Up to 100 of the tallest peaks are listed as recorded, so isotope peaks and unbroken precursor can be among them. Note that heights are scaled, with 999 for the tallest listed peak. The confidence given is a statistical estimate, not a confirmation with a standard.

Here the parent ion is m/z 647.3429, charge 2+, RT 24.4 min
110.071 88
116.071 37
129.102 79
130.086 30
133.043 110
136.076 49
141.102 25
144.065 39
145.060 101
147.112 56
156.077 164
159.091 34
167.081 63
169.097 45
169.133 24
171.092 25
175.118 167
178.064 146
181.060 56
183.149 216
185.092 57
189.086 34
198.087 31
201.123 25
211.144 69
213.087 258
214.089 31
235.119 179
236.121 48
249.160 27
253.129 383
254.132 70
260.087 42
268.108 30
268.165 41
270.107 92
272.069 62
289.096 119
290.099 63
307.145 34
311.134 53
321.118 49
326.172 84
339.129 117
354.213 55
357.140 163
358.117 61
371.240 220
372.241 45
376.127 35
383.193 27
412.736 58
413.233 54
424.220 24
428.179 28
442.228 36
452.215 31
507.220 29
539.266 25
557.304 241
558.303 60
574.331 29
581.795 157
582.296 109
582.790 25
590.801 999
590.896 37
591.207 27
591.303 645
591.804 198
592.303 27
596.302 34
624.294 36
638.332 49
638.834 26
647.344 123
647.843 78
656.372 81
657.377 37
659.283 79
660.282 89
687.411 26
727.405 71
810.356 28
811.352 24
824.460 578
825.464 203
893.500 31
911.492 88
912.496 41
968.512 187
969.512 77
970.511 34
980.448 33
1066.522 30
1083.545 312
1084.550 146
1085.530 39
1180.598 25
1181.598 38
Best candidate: LPN(deam)GSPAVGEPVR 99%
Modifications: deamidation on N3 | Molecular formula: C56H92N16O19 | Calculated monoisotopic mass: 1292.6725 Da | Intensity explained: 68% | Bond coverage: 10 of 12
Fragment ions: 175.118 y1, 371.240 y3, 557.304 y5, 656.372 y6, 727.405 y7, 824.460 y8, 412.736 y8(2+), 911.492 y9, 968.512 y10, 1083.545 y11, 1180.598 y12, 590.801 y12(2+), 211.144 b2, 326.172 b3, 383.193 b4, 354.213 y3-NH3, 1066.522 y11-NH3, 581.795 y12-H2O(2+), 452.215 b5-H2O, 183.149 a2, 638.332 p-H2O(2+), 647.344 p(2+), 141.102 int(PA-CO), 145.060 int(GS), 167.081 int(SP-H2O), 169.097 int(PA), 185.092 int(SP), 213.087 int(PN(deam)), 260.087 int(N(deam)GS), 268.165 int(PAV), 270.107 int(PN(deam)G), 357.140 int(PN(deam)GS), 214.089 int(PN(deam)) iso1, 372.241 y3 iso1, 413.233 y8(2+) iso1, 558.303 y5 iso1, 582.296 y12-H2O(2+) iso1, 591.303 y12(2+) iso1, 591.804 y12(2+) iso2, 592.303 y12(2+) iso3, 638.834 p-H2O(2+) iso1, 647.843 p(2+) iso1, 657.377 y6 iso1, 825.464 y8 iso1, 912.496 y9 iso1, 969.512 y10 iso1, 970.511 y10 iso2, 1084.550 y11 iso1

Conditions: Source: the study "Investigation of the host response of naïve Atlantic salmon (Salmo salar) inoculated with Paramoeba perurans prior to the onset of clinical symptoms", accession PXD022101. The sample analysed here came from Salmo salar. Naive Atlantic salmon were challenged with the amoeba Paramoeba perurans, the cause of amoebic gill disease, and gill and serum were sampled from unchallenged controls and at 2, 3, 4, 7, 9, 11 and 14 days post-inoculation (four fish per timepoint). Label-free proteomics compared each timepoint with naive controls to characterise the early host immune response. This deposit holds serum runs only. Serum diluted in Tris/SDS buffer, reduced with DTT, FASP clean-up, iodoacetamide alkylation, trypsin digestion, C18 StageTip desalting; 60 min C18 nanoLC gradient, Q Exactive data-dependent top-12 HCD, label-free. Recorded for this sample: material: blood serum. For digestion, trypsin was used. How were the spectra acquired? On Q Exactive, using HCD.